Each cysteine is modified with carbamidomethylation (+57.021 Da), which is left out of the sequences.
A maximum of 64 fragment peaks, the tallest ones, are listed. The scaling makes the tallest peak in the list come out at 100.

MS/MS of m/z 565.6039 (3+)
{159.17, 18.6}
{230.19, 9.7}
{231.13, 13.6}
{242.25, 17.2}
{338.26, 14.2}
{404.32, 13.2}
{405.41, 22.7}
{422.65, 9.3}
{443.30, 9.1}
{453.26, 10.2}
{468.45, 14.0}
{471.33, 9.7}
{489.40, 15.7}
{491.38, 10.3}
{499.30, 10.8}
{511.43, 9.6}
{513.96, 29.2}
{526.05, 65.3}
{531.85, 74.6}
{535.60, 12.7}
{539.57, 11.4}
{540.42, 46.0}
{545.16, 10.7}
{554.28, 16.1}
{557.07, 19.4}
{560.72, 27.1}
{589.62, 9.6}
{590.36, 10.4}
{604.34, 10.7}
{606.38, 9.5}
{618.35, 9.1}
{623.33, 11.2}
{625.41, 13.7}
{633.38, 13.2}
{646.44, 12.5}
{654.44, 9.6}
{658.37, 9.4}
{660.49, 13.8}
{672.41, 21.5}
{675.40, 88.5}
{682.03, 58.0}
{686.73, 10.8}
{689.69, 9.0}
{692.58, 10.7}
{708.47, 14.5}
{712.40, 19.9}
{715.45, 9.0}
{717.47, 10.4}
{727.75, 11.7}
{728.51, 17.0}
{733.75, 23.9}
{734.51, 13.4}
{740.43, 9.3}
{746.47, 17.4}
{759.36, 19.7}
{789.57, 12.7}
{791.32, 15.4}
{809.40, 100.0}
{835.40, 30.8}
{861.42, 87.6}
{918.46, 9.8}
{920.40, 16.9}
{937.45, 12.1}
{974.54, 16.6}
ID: AAVSAATSVQPSGDDYR (very high, 99%)
Chemical formula: C70H111N21O28
Calculated monoisotopic mass: 1693.7907 Da
Share of listed intensity explained: 18%
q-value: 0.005
Measured neutral mass: 1693.790 Da
Order not fixed by the main ion series: A1-V3, S4-A6, T7-V9, G13-D14, Y16-R17
Fragment ions:
| m/z | ion |
|---|---|
| 338.26 | y2 +YR |
| 453.26 | y3 +D |
| 625.41 | y5 +GD |
| 712.40 | y6 +S |
| 809.40 | y7 +P |
| 405.41 | y7++ |
| 937.45 | y8 +Q |
| 727.75 | y14++ |
| 242.25 | b3 +AAV |
| 471.33 | b6 +SAA |

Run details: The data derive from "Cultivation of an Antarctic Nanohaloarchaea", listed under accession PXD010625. Sample details: run type: fraction series; organism: Candidatus Nanohaloarchaeum antarcticus with Halorubrum lacusprofundi (enrichment co-culture); material: cells (whole cell protein extract); extract: SDS-PAGE gel slice, in-gel trypsin digest; fraction: gel slice 52-95 kDa. Proteolytic enzyme: trypsin. Tandem mass spectra were obtained on Orbitrap Fusion Lumos. Fragment masses are of low resolution, good to about 0.5 m/z.